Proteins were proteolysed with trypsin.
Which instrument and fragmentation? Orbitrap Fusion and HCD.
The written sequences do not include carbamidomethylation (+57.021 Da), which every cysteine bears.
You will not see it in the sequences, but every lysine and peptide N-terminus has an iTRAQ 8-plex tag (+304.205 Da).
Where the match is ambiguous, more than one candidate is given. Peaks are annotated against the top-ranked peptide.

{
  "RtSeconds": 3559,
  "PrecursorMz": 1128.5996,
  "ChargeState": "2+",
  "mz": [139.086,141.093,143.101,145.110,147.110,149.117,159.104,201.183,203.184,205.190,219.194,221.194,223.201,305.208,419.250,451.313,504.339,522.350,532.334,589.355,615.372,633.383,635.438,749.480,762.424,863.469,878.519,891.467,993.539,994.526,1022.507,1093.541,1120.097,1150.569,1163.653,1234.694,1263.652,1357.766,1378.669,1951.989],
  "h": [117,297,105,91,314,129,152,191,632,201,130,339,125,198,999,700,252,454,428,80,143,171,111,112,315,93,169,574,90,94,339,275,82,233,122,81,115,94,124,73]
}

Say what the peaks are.
y1+ +K at 451.313 | y2+ +A at 522.350 | y3+ +I at 635.438 | y4+ +N at 749.480 | y5+ +E at 878.519 | y6+ +D at 993.539 | y8+ +GL at 1163.653 | y9+ +A at 1234.694 | b1+ +N at 419.250 | b2+ +L at 532.334 | b3+ +T at 633.383 | b4+ +E at 762.424 | b5+ +E at 891.467 | b6+ +M at 1022.507 | b7+ +A at 1093.541 | b8+ +G at 1150.569 | b9+ +L at 1263.652 | b10+ +D at 1378.669 | b3-H2O+ at 615.372 | a2+ at 504.339 | a5+ at 863.469 | precursor-NH3++ at 1120.097

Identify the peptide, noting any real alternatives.
1. NLTEEMAGLDENIAK (confident)

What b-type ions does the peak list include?
b1, b2, b3, b4, b5, b6, b7, b8, b9 and b10.

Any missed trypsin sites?
It has none.